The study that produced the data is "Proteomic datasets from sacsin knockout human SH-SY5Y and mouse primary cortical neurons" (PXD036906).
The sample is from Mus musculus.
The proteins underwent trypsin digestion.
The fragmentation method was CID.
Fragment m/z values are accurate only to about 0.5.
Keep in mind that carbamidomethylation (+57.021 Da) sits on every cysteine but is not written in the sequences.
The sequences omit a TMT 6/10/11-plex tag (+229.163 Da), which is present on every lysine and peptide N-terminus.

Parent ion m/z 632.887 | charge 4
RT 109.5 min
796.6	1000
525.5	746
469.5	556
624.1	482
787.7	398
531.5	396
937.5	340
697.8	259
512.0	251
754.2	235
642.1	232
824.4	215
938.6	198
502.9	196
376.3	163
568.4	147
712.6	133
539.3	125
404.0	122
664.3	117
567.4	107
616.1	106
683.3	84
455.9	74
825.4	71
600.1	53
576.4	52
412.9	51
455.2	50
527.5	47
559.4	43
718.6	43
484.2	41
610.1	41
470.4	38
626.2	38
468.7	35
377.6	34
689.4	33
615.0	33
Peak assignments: 376.3 y1; 377.6 y5++; 469.5 b7++; 512.0 y8++; 539.3 y2; 567.4 b9++; 568.4 y9++; 624.1 b10++; 626.2 y3; 642.1 y10++; 683.3 y4; 754.2 y5; 796.6 y13++; 824.4 b6; 825.4 b6 isotope; 937.5 b7; 938.6 b7 isotope
Proposed peptides:
#1 ILPLTGIPVLFLPGNAGSYK - 99%
PTMs: only the fixed ones
Molecular formula: C116[13C]8H200N24[15N]2O29
Backbone bonds with an ion: 11 of 19
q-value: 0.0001
Neutral mass: 2527.519 Da
Stretches of unproven order: I1-G6, P8-V9, P13-N15